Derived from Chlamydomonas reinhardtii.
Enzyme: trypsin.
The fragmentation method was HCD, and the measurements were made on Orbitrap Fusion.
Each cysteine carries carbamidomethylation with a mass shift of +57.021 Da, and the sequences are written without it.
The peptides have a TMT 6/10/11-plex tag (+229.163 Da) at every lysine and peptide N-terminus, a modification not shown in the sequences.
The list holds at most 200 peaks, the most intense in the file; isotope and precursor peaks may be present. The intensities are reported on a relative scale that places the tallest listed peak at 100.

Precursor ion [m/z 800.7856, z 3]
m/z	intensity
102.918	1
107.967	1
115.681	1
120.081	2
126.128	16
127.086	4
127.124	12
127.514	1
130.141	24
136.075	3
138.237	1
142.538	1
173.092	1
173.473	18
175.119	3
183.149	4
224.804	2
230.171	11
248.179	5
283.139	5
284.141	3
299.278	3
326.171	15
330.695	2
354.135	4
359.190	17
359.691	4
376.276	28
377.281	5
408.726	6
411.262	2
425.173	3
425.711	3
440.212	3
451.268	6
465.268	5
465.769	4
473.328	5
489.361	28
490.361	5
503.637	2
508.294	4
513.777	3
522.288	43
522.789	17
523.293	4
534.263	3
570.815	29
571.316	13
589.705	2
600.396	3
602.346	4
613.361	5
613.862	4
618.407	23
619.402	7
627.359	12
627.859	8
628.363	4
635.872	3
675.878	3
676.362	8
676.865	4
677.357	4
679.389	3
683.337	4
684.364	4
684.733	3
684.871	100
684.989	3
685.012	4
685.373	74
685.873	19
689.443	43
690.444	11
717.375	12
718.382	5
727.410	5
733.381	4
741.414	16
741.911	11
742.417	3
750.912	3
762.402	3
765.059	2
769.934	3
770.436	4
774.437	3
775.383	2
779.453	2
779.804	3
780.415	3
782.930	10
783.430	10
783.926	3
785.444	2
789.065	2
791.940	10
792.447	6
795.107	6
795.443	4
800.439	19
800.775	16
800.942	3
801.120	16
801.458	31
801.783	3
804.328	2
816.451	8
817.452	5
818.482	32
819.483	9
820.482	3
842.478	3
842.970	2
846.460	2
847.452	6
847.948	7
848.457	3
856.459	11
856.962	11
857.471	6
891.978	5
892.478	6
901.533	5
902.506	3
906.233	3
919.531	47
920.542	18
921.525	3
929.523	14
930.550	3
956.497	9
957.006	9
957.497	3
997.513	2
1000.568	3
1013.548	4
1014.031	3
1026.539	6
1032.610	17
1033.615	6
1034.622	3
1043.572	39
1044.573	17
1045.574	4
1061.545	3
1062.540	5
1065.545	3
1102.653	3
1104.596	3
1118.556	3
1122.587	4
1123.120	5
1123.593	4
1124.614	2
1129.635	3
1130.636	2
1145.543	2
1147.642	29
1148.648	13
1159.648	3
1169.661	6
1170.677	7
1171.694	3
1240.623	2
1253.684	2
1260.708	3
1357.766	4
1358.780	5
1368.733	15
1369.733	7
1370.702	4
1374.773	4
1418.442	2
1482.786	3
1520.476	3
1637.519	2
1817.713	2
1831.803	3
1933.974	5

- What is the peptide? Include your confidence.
  RTDDVINPLDITEAELK (0.99)

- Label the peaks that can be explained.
  684.871 b10^2+, 685.373 b10^2+ 13C, 919.531 y6, 522.288 b7^2+, 689.443 y4, 1043.572 b7, 818.482 y5, 1147.642 y8, 570.815 b8^2+, 376.276 y1, 489.361 y2, 130.141 reporter, 618.407 y3, 685.873 b10^2+ 13C2, 920.542 y6 13C, 1032.610 y7, 1044.573 b7 13C, 359.190 b4^2+, 522.789 b7^2+ 13C, 741.414 b11^2+, 126.128 reporter, 1368.733 b10, 326.171 internal-PLD, 929.523 b6, 1148.648 y8 13C, 571.316 b8^2+ 13C, 127.124 reporter, 717.375 b4, 627.359 b9^2+, 230.171 tag ion, 741.911 b11^2+ 13C, 856.962 b13^2+ 13C, 690.444 y4 13C, 856.459 b13^2+, 782.930 b12-H2O^2+, 783.430 b12-H2O^2+ 13C, 791.940 b12^2+, 957.006 b15^2+ 13C, 819.483 y5 13C, 956.497 b15^2+, 816.451 b5, 676.362 b10-NH3^2+, 627.859 b9^2+ 13C, 847.948 b13-NH3^2+, 1369.733 b10 13C, 892.478 b14^2+ 13C, 847.452 b13-H2O^2+, 1033.615 y7 13C, 792.447 b12^2+ 13C, 408.726 b5^2+, 451.268 y6-H2O^2+, 1026.539 b7-NH3, 857.471 b13^2+ 13C2, 795.107 prec-NH3^3+, 901.533 a6, 718.382 b4 13C, 490.361 y2 13C, 1358.780 y10 13C, 727.410 y11-H2O^2+, 465.268 b6^2+, 891.978 b14^2+, 817.452 b5 13C, 377.281 y1 13C, 1123.593 b8-NH3, 1357.766 y10, 523.293 b7^2+ 13C2, 359.691 b4^2+ 13C, 676.865 b10-NH3^2+ 13C, 628.363 b9^2+ 13C2, 465.769 b6^2+ 13C, 602.346 b3, 508.294 y7-NH3^2+, 795.443 prec-NH3^3+ 13C, 1045.574 b7 13C2, 440.212 internal-NPLD, 1034.622 y7 13C2, 783.926 b12-H2O^2+ 13C2, 1129.635 y8-H2O, 600.396 y3-H2O, 820.482 y5 13C2, 848.457 b13-NH3^2+ 13C, 679.389 y10^2+, 902.506 y6-NH3, 513.777 b7-NH3^2+, 742.417 b11^2+ 13C2, 1130.636 y8-H2O 13C

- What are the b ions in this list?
  b3, b4, b5, b6, b7, b8, b9, b10, b11, b12, b13, b14 and b15.